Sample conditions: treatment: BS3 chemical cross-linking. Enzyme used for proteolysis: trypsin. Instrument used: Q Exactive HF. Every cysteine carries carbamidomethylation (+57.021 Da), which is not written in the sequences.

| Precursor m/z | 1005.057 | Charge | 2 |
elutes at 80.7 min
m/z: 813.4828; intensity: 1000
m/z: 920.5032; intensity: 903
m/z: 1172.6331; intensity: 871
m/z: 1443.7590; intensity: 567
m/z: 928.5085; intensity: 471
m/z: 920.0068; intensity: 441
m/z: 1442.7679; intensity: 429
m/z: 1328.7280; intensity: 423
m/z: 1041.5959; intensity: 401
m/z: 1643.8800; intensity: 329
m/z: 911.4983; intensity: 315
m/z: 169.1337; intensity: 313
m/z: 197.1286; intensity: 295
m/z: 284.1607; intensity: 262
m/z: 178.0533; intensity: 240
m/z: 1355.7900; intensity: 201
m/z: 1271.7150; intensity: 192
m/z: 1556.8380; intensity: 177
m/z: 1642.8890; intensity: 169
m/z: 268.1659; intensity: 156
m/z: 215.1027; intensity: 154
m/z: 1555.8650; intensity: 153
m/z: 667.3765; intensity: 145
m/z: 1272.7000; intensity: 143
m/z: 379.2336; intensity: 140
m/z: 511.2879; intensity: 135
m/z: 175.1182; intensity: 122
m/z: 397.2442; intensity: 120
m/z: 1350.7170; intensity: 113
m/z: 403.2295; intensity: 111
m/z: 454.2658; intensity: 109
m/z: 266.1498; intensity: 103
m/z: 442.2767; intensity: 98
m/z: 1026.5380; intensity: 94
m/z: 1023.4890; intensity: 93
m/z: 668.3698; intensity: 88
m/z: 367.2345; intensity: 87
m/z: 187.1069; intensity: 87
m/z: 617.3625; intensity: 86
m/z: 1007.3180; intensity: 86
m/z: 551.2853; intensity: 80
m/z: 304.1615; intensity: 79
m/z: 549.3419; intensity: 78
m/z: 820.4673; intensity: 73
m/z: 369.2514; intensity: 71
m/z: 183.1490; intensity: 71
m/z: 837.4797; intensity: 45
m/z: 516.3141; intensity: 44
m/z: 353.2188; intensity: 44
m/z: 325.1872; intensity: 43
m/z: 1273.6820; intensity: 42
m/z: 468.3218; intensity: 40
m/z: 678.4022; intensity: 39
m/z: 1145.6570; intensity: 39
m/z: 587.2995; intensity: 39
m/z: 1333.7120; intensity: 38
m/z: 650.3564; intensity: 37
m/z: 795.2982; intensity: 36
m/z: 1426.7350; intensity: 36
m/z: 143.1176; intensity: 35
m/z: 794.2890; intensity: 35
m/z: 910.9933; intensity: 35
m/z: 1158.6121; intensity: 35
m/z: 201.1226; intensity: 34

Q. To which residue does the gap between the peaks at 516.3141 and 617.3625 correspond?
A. Here the gap is 101.0484, a match for threonine (T) with its residue mass of 101.0477.

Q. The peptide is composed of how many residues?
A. Length: 19 residues.

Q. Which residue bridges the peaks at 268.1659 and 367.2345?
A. Subtraction gives 99.0686, which matches the residue mass of valine (V) (99.0684).

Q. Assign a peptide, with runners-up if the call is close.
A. GIPVSLNGVMLDPVTLVER [99%]

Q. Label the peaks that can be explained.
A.
143.1176,a2
169.1337,int PV-CO
175.1182,y1
187.1069,int VS
197.1286,int PV
201.1226,int SL
266.1498,int PVS-H2O
268.1659,b3
284.1607,int PVS
304.1615,y2
367.2345,b4
397.2442,int IPVS
403.2295,y3
454.2658,b5
511.2879,int PVSLN
516.3141,y4
549.3419,b6-H2O
617.3625,y5
813.4828,y7
837.4797,b9
910.9933,y17-H2O²⁺
920.0068,y17²⁺
920.5032,y17²⁺ M+1
928.5085,y8
1041.5959,y9
1172.6331,y10
1271.7150,y11
1328.7280,y12
1442.7679,y13
1443.7590,y13 M+1
1555.8650,y14
1642.8890,y15
1643.8800,y15 M+1

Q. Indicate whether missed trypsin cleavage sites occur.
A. Count: 0.

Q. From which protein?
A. Argininosuccinate synthase (argG, P77973), residues 227 to 245.